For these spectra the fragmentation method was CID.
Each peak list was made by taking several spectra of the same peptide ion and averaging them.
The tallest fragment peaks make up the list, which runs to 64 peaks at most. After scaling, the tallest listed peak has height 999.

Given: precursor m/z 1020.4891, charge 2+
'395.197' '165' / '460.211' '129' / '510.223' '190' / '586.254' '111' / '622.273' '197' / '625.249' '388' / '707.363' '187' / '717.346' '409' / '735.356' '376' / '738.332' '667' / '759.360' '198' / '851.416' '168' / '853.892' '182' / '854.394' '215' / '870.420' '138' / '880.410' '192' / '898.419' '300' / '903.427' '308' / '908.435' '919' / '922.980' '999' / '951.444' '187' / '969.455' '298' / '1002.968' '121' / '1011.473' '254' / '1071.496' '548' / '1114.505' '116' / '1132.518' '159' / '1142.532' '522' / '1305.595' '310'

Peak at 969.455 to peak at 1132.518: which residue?
The step is 163.063; tyrosine (Y) has residue mass 163.063 and matches it.

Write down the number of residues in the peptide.
19 residues in total.

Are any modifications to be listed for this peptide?
No, nothing to report.

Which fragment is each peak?
395.197 (y3), 510.223 (y4), 625.249 (y5), 738.332 (y6), 851.416 (y7), 908.435 (y8), 1071.496 (y9), 1142.532 (y10), 1305.595 (y11), 853.892 (y16++), 903.427 (y17++), 622.273 (b7), 735.356 (b8), 898.419 (b9), 969.455 (b10), 1132.518 (b11), 460.211 (b5-H2O), 717.346 (b8-H2O), 880.410 (b9-H2O), 951.444 (b10-H2O), 1114.505 (b11-H2O), 707.363 (a8), 870.420 (a9), 1011.473 (prec-H2O++), 854.394 (y16++ 13C)

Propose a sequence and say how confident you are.
FSVGSGSLYAYGILDDGYR 0.99

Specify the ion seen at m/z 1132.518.
The ion observed at m/z 1132.518 is b11. It represents the first 11 residues (FSVGSGSLYAY), charge 1+.

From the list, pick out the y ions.
y3, y4, y5, y6, y7, y8, y9, y10, y11, y16 and y17.

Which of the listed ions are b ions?
b7, b8, b9, b10 and b11.